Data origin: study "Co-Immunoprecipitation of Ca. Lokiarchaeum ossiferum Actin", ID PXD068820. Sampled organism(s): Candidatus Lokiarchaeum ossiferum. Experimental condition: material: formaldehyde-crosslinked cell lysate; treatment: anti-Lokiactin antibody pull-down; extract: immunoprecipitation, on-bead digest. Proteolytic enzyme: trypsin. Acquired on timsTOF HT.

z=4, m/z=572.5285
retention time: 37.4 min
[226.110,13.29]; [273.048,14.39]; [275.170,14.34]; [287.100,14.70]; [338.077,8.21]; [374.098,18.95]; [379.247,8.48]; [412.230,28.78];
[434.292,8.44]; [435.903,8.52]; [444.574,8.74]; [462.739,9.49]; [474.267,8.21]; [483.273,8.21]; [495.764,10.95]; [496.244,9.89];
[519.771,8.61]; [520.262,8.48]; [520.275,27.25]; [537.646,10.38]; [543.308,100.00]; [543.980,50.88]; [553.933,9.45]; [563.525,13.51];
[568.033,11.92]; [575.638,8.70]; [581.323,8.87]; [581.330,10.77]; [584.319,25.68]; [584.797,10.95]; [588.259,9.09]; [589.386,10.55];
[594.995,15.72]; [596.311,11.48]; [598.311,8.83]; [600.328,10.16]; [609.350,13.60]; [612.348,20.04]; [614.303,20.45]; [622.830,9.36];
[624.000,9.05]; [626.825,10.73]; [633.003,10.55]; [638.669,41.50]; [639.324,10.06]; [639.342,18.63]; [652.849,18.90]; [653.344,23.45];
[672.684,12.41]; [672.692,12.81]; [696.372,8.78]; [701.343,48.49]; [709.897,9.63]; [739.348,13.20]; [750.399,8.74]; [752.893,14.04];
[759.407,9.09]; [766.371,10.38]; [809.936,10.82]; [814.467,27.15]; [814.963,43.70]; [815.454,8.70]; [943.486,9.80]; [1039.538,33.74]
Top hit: none found
Observed mass: 2286.085 Da